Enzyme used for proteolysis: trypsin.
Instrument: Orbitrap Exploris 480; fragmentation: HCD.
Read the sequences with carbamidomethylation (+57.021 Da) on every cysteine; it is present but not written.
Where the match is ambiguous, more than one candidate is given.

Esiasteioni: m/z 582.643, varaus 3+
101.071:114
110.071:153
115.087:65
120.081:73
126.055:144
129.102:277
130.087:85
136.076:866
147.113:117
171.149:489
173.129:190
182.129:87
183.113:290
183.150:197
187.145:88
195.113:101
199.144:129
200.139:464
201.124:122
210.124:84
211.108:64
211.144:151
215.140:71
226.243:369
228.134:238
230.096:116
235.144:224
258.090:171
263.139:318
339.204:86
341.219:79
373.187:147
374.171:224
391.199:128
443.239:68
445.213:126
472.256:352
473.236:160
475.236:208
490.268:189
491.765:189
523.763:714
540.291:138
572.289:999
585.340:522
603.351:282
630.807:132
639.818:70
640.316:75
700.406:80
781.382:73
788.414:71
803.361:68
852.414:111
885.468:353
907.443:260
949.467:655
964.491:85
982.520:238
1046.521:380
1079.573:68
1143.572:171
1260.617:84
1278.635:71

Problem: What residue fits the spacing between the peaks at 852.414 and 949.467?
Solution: That is a gap of 97.053, so it matches proline (P) (residue mass 97.053).

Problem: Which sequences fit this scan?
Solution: QVYVLPPPAEEM[+15.9949]TKK
How sure: very strong, 99%

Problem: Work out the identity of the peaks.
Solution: 101.071 [a1]; 129.102 [y1-H2O]; 130.087 [y1-NH3]; 136.076 [immonium Y]; 147.113 [y1]; 183.150 [int. LP-CO]; 195.113 [int. PP]; 200.139 [a2]; 210.124 [b2-H2O]; 211.108 [b2-NH3]; 211.144 [int. LP]; 228.134 [b2]; 235.144 [int. VY-CO]; 263.139 [int. VY]; 373.187 [b3-H2O]; 374.171 [b3-NH3]; 391.199 [b3]; 443.239 [y8-CH4SO²⁺]; 472.256 [b4-H2O]; 473.236 [b4-NH3]; 475.236 [y8²⁺]; 490.268 [b4]; 491.765 [y9-CH4SO²⁺]; 523.763 [y9²⁺]; 540.291 [y10-CH4SO²⁺]; 572.289 [y10²⁺]; 585.340 [b5-H2O]; 603.351 [b5]; 700.406 [b6]; 781.382 [y6]; 788.414 [y7-CH4SO]; 852.414 [y7]; 885.468 [y8-CH4SO]; 949.467 [y8]; 982.520 [y9-CH4SO]; 1046.521 [y9]; 1079.573 [y10-CH4SO]; 1143.572 [y10]

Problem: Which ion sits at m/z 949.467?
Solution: The signal at m/z 949.467 corresponds to y8, namely the last 8 residues (PAEEMTKK), charge 1+.

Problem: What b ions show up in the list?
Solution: b2, b3, b4, b5 and b6.

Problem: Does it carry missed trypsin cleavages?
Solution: Total missed: 1 (after K14).

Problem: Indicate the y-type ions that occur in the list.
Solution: y1, y6, y7, y8, y9 and y10.